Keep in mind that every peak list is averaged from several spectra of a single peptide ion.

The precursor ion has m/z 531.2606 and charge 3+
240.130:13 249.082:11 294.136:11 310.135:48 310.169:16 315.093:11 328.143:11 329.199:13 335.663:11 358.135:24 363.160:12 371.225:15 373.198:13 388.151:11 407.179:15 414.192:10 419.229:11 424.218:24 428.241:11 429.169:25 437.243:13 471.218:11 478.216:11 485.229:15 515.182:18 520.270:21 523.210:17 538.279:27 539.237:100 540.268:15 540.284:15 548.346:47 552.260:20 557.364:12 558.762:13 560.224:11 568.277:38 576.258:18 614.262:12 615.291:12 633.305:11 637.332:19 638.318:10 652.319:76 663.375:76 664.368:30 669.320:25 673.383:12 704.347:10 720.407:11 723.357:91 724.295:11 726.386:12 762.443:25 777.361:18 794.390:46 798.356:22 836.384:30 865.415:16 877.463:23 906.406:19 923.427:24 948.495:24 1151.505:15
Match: ETPLPMEAALNDYK
Probability: 0.99
Mods: none; Theoretical neutral mass: 1590.7600 Da; Intensity explained: 49%; Bonds covered: 9 of 13; Stretches of unproven order: E1-P3, N11-D12, Y13-K14
Peak assignments:
310.135	b3-H2O
310.169	y2
328.143	b3
358.135	int PME
407.179	y3-H2O
414.192	int ALND
429.169	int PMEA
471.218	int LPME
520.270	b5-H2O
538.279	b5
539.237	y4
568.277	int PLPME
576.258	y10++
652.319	y5
669.320	b6
723.357	y6
777.361	y7-NH3
794.390	y7
798.356	b7
906.406	y8-NH3
923.427	y8
1151.505	y10

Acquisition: organism=Zea mays. Ions fragmented via CID.